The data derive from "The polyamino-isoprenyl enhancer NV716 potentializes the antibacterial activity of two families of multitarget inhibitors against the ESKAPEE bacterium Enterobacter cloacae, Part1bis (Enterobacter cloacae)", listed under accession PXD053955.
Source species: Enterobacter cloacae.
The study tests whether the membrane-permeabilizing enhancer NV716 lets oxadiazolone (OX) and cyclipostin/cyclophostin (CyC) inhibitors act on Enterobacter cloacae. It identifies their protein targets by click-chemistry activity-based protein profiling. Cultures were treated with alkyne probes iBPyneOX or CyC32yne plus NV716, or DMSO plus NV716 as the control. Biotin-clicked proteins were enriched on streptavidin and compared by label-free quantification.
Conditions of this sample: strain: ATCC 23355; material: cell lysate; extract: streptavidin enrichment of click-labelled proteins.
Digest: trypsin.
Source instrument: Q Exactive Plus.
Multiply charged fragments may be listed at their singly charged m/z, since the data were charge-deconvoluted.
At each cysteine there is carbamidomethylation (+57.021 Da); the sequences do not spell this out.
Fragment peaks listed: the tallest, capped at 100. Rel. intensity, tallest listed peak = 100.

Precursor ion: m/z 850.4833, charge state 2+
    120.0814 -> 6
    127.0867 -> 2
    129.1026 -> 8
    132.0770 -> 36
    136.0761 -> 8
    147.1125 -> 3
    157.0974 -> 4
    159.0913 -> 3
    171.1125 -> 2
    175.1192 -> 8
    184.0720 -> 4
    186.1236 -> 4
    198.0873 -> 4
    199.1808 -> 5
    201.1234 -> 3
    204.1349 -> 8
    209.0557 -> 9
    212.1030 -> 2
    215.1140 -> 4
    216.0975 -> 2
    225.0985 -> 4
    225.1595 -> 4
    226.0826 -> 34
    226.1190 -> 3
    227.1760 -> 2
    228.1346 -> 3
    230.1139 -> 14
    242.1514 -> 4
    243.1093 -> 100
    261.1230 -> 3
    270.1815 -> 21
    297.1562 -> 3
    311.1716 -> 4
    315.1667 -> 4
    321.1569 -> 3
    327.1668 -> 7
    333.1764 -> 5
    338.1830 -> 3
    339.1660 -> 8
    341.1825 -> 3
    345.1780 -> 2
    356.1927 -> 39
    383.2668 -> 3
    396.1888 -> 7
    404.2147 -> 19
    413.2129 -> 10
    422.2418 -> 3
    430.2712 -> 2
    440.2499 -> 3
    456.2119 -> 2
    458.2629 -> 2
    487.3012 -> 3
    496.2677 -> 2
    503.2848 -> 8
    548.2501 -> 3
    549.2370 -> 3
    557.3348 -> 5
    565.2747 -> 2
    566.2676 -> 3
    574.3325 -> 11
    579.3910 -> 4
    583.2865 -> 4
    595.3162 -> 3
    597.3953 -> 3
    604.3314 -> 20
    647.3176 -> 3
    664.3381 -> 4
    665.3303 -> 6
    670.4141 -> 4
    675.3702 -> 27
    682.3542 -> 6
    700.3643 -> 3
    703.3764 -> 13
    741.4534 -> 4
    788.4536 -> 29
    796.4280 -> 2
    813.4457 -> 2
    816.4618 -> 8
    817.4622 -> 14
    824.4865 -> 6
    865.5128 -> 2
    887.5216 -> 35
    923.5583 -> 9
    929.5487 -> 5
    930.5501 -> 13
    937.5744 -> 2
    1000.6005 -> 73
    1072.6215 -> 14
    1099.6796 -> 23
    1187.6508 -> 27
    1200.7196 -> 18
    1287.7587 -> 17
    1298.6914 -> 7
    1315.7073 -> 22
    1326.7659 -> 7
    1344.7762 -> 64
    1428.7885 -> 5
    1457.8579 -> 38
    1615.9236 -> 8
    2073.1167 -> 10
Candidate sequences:
  NQLGSTVIVLATVAEGK (0.99)
PTMs: none | Elemental formula: C74H130N20O25 | Backbone bonds with an ion: 15 of 16 | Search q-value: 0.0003
Fragment ions: y(1)-H2O 129.1026, y(1) 147.1125, internal LG 171.1125, y(2)-H2O 186.1236, internal TV 201.1234, y(2) 204.1349, a(2) 215.1140, b(2)-H2O 225.0985, b(2)-NH3 226.0826, internal QL 242.1514, b(2) 243.1093, y(3)-H2O 315.1667, y(3) 333.1764, b(3)-H2O 338.1830, b(3)-NH3 339.1660, internal GSTV 345.1780, b(3) 356.1927, b(4)-NH3 396.1888, y(4) 404.2147, b(4) 413.2129, y(5) 503.2848, b(6)-H2O 583.2865, y(6) 604.3314, y(7) 675.3702, b(7)-H2O 682.3542, b(7) 700.3643, y(8) 788.4536, b(8)-NH3 796.4280, b(8) 813.4457, y(9) 887.5216, y(10) 1000.6005, y(11) 1099.6796, y(12) 1200.7196, y(13) 1287.7587, y(14)-H2O 1326.7659, y(14) 1344.7762, y(15) 1457.8579